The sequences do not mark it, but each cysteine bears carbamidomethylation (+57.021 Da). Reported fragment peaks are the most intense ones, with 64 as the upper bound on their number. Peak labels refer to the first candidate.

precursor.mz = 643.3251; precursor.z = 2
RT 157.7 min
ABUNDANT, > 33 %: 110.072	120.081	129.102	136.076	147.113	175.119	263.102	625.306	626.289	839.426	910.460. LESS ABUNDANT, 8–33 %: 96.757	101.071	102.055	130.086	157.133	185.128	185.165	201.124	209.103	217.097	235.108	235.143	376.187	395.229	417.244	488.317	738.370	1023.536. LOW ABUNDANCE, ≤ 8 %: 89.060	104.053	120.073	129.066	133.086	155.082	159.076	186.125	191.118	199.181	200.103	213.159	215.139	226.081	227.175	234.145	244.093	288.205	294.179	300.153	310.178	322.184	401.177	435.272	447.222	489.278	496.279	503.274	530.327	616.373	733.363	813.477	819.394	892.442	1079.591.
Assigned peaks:
mz,ion
120.081,imm. F
910.460,y8+
129.102,y1-H2O+
263.102,b2+
147.113,y1+
839.426,y7+
101.071,imm. Q
235.108,a2+
130.086,y1-NH3+
1023.536,y9+
738.370,y6+
376.187,b3+
395.229,y3+
503.274,y9-H2O++
496.279,y4+
892.442,y8-H2O+
300.153,int(DIA)
447.222,b4+
294.179,y2+
Putative peptide: FDIATNQTTFK [very high, 99%]
Molecular formula: C58H88N14O19
Precursor error: +0.5 ppm
Share of listed intensity explained: 46%
Bond coverage: 8 of 10
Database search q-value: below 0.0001
From protein: Cytochrome P450 (TRIADDRAFT_29528, B3S5F4)
Residues: 440-450
Neutral mass: 1284.636 Da
Order taken from the database: F1-D2, N6-Q7

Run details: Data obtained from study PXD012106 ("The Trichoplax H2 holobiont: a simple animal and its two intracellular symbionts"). The sample under study is from Trichoplax sp. H2. Recorded for this sample: material: whole animals. Protein cleavage by trypsin. MS2 spectra: HCD, acquired on Q Exactive.